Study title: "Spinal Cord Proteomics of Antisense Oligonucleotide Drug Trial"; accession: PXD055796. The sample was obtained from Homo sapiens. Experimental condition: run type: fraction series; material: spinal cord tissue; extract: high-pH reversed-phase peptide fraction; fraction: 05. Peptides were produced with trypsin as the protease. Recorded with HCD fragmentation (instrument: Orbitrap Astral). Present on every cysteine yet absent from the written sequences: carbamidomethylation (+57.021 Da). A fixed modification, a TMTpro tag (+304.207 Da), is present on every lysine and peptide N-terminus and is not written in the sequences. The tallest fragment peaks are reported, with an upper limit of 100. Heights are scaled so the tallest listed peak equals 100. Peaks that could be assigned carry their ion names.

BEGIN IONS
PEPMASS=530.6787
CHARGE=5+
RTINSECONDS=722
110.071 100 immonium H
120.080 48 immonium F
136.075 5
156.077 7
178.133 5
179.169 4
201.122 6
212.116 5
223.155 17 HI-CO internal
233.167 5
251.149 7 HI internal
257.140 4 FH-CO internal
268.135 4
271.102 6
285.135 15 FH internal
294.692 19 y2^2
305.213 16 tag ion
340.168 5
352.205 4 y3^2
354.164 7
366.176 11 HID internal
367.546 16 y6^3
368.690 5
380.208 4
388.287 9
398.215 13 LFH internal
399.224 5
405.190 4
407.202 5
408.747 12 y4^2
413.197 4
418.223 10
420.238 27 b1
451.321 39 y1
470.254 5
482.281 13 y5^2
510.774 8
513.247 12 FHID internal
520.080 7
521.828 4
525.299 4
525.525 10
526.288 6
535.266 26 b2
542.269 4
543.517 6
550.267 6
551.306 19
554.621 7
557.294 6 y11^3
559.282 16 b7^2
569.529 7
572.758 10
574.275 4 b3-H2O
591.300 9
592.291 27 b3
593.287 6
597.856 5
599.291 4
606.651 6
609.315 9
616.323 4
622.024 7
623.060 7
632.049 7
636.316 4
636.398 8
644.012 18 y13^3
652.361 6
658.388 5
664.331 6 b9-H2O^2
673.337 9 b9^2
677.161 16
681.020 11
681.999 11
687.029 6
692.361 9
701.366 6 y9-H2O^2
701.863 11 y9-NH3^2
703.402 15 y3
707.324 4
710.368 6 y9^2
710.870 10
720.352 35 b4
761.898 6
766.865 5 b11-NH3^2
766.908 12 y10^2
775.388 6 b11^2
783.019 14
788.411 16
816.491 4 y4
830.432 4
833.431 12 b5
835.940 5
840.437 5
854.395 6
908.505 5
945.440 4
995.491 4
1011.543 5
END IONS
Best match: DDGQLFHIDFGHFLDHK (confidence 99%)
Modified residues: only the fixed ones | Monoisotopic mass: 2648.3633 Da | Mass error: -2.3 ppm | Explained intensity: 58% | Protein match: Phosphatidylinositol 4,5-bisphosphate 3-kinase catalytic subunit alpha isoform (PIK3CA, P42336) | Position in protein: 925-941 | Neutral mass: 2648.357 Da